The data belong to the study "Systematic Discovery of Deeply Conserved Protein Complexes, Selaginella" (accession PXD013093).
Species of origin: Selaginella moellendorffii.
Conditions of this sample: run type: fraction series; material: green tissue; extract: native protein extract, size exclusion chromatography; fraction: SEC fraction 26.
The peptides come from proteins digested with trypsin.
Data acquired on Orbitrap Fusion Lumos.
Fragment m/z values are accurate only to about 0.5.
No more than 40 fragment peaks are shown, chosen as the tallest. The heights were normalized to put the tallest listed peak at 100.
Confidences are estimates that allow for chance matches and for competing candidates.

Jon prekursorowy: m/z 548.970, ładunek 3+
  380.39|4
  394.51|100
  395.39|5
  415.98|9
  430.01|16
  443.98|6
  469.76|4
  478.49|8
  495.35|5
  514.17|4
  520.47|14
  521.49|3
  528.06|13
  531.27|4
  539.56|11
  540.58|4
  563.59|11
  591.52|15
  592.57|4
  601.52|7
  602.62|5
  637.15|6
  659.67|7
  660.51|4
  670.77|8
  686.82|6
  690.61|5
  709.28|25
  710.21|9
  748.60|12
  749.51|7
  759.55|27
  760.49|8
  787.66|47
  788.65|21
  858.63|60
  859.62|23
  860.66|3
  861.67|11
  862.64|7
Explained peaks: 520.47 -> y4, 591.52 -> y5, 690.61 -> y6, 787.66 -> y7, 394.51 -> y7^2+, 443.98 -> y8^2+, 759.55 -> b7, 380.39 -> b7^2+, 858.63 -> b8, 430.01 -> b8^2+, 478.49 -> b9^2+, 563.59 -> b11^2+, 637.15 -> b12^2+, 528.06 -> b10^2+ or y10-H2O^2+, 521.49 -> y4 isotope, 592.57 -> y5 isotope, 760.49 -> b7 isotope, 788.65 -> y7 isotope, 859.62 -> b8 isotope
Proposed peptide: KDDLTGEVPVAFVVR (99%)
Intensity explained: 71%
Cleavages seen: 6 of 14
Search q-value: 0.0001
Observed mass: 1643.888 Da